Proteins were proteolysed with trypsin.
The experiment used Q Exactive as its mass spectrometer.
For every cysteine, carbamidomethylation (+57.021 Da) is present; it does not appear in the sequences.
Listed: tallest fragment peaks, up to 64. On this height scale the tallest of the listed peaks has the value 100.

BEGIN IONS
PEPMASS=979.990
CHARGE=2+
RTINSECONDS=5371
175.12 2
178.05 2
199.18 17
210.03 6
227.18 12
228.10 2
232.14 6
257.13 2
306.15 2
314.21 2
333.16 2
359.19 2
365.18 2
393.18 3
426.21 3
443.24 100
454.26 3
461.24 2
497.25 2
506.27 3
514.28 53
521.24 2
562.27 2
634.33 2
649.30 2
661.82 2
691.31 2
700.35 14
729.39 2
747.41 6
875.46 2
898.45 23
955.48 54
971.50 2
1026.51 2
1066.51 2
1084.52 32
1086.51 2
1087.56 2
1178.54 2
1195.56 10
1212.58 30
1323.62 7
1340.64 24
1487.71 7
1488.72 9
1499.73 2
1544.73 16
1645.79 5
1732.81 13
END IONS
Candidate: ILSTGFQQEGPTWAPNGR (confidence 0.99)
Elemental formula: C87H131N25O27; Explained intensity: 92%; Order not shown by the fragments: P11-T12, P15-N16
Annotated peaks: 443.24 [y4], 955.48 [y9], 514.28 [y5], 1084.52 [y10], 1212.58 [y11], 1340.64 [y12], 898.45 [y8], 199.18 [a2], 1544.73 [y14], 700.35 [y6], 1732.81 [y16], 227.18 [b2], 1195.56 [y11-17], 1488.72 [y13 isotope], 1487.71 [y13], 1323.62 [y12-17], 232.14 [y2], 747.41 [b7], 1645.79 [y15], 426.21 [y4-17], 454.26 [b5-18], 497.25 [y5-17], 1066.51 [y10-18], 875.46 [b8], 1499.73 [b14-17], 257.13 [internal-QQ], 306.15 [internal-TGF], 661.82 [y12-18^2+], 333.16 [internal-GFQ], 314.21 [b3], 729.39 [b7-18], 359.19 [internal-LSTG], 175.12 [y1]